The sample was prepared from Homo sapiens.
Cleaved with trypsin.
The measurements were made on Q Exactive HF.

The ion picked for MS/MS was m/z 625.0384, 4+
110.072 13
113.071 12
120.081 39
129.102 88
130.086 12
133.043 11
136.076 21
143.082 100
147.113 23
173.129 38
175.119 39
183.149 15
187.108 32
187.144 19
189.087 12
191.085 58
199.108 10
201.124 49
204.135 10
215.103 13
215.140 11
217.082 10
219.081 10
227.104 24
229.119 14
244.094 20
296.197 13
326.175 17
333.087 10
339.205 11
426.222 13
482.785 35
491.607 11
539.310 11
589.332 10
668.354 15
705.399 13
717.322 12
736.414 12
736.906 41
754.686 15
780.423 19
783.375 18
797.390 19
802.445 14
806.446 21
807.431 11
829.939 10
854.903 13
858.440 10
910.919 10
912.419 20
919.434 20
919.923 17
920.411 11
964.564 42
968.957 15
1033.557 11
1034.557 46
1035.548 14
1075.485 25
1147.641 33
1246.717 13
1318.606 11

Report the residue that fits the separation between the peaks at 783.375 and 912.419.
The distance between the peaks is 129.044, which fits the residue mass of glutamate (E), 129.043.

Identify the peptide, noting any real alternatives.
1) SMQDVVEDFKN(deam)KYEDEINHR, very high, 98%

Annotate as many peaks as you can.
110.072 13 immonium H
113.071 12 unassigned
120.081 39 immonium F
129.102 88 unassigned
130.086 12 unassigned
133.043 11 unassigned
136.076 21 immonium Y
143.082 100 unassigned
147.113 23 unassigned
173.129 38 unassigned
175.119 39 y1
183.149 15 unassigned
187.108 32 unassigned
187.144 19 unassigned
189.087 12 unassigned
191.085 58 a2
199.108 10 unassigned
201.124 49 unassigned
204.135 10 unassigned
215.103 13 unassigned
215.140 11 unassigned
217.082 10 unassigned
219.081 10 b2
227.104 24 unassigned
229.119 14 unassigned
244.094 20 unassigned
296.197 13 unassigned
326.175 17 unassigned
333.087 10 unassigned
339.205 11 unassigned
426.222 13 y3
482.785 35 unassigned
491.607 11 unassigned
539.310 11 y4
589.332 10 unassigned
668.354 15 y5
705.399 13 unassigned
717.322 12 unassigned
736.414 12 unassigned
736.906 41 unassigned
754.686 15 unassigned
780.423 19 unassigned
783.375 18 y6
797.390 19 y12(2+)
802.445 14 unassigned
806.446 21 unassigned
807.431 11 unassigned
829.939 10 unassigned
854.903 13 y13(2+)
858.440 10 unassigned
910.919 10 y14-NH3(2+)
912.419 20 y7
919.434 20 unassigned
919.923 17 unassigned
920.411 11 unassigned
964.564 42 unassigned
968.957 15 y15(2+)
1033.557 11 unassigned
1034.557 46 unassigned
1035.548 14 unassigned
1075.485 25 y8
1147.641 33 unassigned
1246.717 13 unassigned
1318.606 11 y10

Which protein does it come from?
Keratin, type II cytoskeletal 7 (KRT7, P08729), residues 168 to 187.

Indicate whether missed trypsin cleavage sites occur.
2 (after K10 and K12).

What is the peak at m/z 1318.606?
m/z 1318.606: y10, the last 10 residues (NKYEDEINHR), charge 1+.